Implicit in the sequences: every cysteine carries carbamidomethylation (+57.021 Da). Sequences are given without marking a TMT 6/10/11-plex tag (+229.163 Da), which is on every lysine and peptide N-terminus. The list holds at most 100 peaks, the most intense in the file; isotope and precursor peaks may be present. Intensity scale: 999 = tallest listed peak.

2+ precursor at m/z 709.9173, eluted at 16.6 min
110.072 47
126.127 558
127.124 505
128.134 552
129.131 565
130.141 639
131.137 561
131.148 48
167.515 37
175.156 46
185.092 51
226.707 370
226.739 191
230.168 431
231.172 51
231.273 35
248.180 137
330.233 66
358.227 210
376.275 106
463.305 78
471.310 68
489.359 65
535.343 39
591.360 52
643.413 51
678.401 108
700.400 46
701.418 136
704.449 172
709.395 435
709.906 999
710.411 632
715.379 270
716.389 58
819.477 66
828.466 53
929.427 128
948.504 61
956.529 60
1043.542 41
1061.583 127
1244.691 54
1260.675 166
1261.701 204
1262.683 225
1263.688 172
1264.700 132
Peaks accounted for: precursor^2 (709.91), tag reporter (130.14), precursor^2 iso1 (710.41), tag reporter (129.13), tag reporter (131.14), tag reporter (126.13), tag reporter (128.13), tag reporter (127.12), whole tag (230.17), b4 (715.38), b1 (358.23), y4 (704.45), precursor-NH3^2 (701.42), y7 (1061.58), y1 (376.28), y2 (463.31), b2 (471.31), a1 (330.23), y5 (819.48), y6 (948.50), b6 (956.53), b4 iso1 (716.39), b5 (828.47), y3 (591.36), whole tag iso1 (231.17), tag reporter (131.15), b7 (1043.54)
Putative IDs:
- QLEDLQSK (high)
Monoisotopic mass: 1417.8182 Da; Mass error: +1.3 ppm; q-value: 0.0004; Residues whose order the peaks leave open: none

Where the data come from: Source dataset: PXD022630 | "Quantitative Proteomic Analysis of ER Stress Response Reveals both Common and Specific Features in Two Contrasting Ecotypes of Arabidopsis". Sampled organism(s): Arabidopsis thaliana. Recorded for this sample: material: whole seedlings. Proteins were subjected to digestion with trypsin. MS/MS on Q Exactive, fragmentation by HCD.